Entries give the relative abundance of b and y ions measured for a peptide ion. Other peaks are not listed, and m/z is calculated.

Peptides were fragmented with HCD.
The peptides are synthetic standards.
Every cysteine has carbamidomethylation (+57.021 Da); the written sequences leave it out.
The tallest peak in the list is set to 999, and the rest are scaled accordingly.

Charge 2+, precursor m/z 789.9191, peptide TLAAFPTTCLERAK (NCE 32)
147.113 = 20 = y1 | 215.139 = 240 = b2 | 286.176 = 320 = b3 | 357.213 = 190 = b4 | 374.251 = 40 = y3 | 489.755 = 10 = y8^2
503.294 = 20 = y4 | 504.282 = 30 = b5 | 538.282 = 260 = y9^2 | 611.816 = 120 = y10^2 | 616.378 = 10 = y5 | 647.335 = 30 = y11^2
682.853 = 50 = y12^2 | 776.408 = 40 = y6 | 877.456 = 50 = y7 | 978.504 = 70 = y8 | 1075.556 = 999 = y9 | 1076.544 = 380 = b10
1205.587 = 20 = b11 | 1222.625 = 190 = y10 | 1293.662 = 110 = y11 | 1364.699 = 110 = y12

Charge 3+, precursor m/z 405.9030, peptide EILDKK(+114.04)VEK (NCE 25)
147.113 = 90 = y1 | 243.134 = 40 = b2 | 276.155 = 50 = y2 | 373.232 = 440 = y5^2 | 375.224 = 80 = y3 | 430.745 = 539 = y6^2
471.245 = 20 = b4 | 487.287 = 999 = y7^2 | 535.298 = 20 = b8^2 | 543.830 = 50 = y8^2 | 599.340 = 20 = b5 | 745.457 = 20 = y5
860.484 = 30 = y6

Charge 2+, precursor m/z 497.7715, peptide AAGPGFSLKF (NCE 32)
143.081 = 589 = b2 | 166.086 = 519 = y1 | 200.103 = 180 = b3 | 294.181 = 500 = y2 | 354.177 = 20 = b5 | 398.224 = 999 = y7^2
407.265 = 110 = y3 | 426.734 = 230 = y8^2 | 494.297 = 370 = y4 | 501.246 = 30 = b6 | 588.278 = 30 = b7 | 641.366 = 210 = y5
698.387 = 669 = y6 | 701.362 = 20 = b8 | 795.440 = 330 = y7 | 852.461 = 679 = y8 | 923.499 = 140 = y9

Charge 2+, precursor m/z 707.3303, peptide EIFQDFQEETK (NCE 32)
147.113 = 150 = y1 | 243.134 = 490 = b2 | 248.160 = 270 = y2 | 377.203 = 140 = y3 | 390.202 = 40 = b3 | 506.246 = 290 = y4
512.733 = 30 = y8^2 | 586.267 = 100 = y9^2 | 634.304 = 210 = y5 | 781.373 = 460 = y6 | 896.400 = 999 = y7 | 1024.458 = 400 = y8
1171.527 = 699 = y9

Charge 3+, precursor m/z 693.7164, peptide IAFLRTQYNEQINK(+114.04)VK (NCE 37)
147.113 = 509 = y1 | 185.128 = 889 = b2 | 246.181 = 280 = y2 | 332.197 = 190 = b3 | 488.319 = 490 = y3 | 601.382 = 190 = b5
602.362 = 999 = y4 | 702.430 = 100 = b6 | 715.446 = 629 = y5 | 830.488 = 539 = b7 | 843.505 = 320 = y6 | 874.476 = 210 = y13^2
948.010 = 350 = y14^2 | 972.547 = 170 = y7 | 983.529 = 360 = y15^2 | 993.552 = 250 = b8 | 1086.590 = 150 = y8 | 1107.595 = 280 = b9
1236.637 = 250 = b10 | 1249.654 = 90 = y9 | 1364.696 = 190 = b11 | 1478.760 = 130 = y11

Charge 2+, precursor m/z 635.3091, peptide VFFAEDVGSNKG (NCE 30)
204.134 = 70 = y2 | 247.144 = 899 = b2 | 318.177 = 100 = y3 | 394.213 = 220 = b3 | 405.209 = 90 = y4 | 462.231 = 350 = y5
465.250 = 30 = b4 | 512.241 = 70 = y10^2 | 561.299 = 230 = y6 | 585.775 = 20 = y11^2 | 594.292 = 20 = b5 | 676.326 = 240 = y7
709.319 = 40 = b6 | 805.369 = 420 = y8 | 876.406 = 679 = y9 | 1023.474 = 999 = y10 | 1170.543 = 150 = y11

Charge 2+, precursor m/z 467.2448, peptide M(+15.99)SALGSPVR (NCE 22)
175.119 = 30 = y1 | 235.075 = 500 = b2 | 306.112 = 430 = b3 | 371.240 = 150 = y3 | 419.196 = 240 = b4 | 476.217 = 30 = b5
515.294 = 999 = y5 | 563.249 = 20 = b6 | 628.378 = 719 = y6 | 699.415 = 440 = y7 | 786.447 = 160 = y8

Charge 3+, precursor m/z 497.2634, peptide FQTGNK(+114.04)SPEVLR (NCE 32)
175.119 = 80 = y1 | 276.134 = 180 = b2 | 288.203 = 60 = y2 | 307.187 = 200 = y5^2 | 350.703 = 10 = y6^2 | 377.182 = 30 = b3
387.271 = 140 = y3 | 471.772 = 30 = y7^2 | 516.314 = 130 = y4 | 528.793 = 30 = y8^2 | 548.246 = 40 = b5 | 557.304 = 10 = y9^2
607.828 = 60 = y10^2 | 613.367 = 999 = y5 | 700.399 = 320 = y6 | 877.416 = 10 = b7 | 942.537 = 30 = y7

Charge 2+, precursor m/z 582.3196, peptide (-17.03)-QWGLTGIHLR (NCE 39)
175.119 = 310 = y1 | 288.203 = 150 = y2 | 298.119 = 140 = b2 | 298.187 = 40 = y5^2 | 348.711 = 160 = y6^2 | 355.140 = 140 = b3
405.253 = 10 = y7^2 | 425.262 = 310 = y3 | 433.764 = 20 = y8^2 | 468.224 = 30 = b4 | 538.346 = 90 = y4 | 569.272 = 60 = b5
595.367 = 470 = y5 | 626.293 = 20 = b6 | 696.415 = 999 = y6 | 809.499 = 40 = y7 | 866.521 = 160 = y8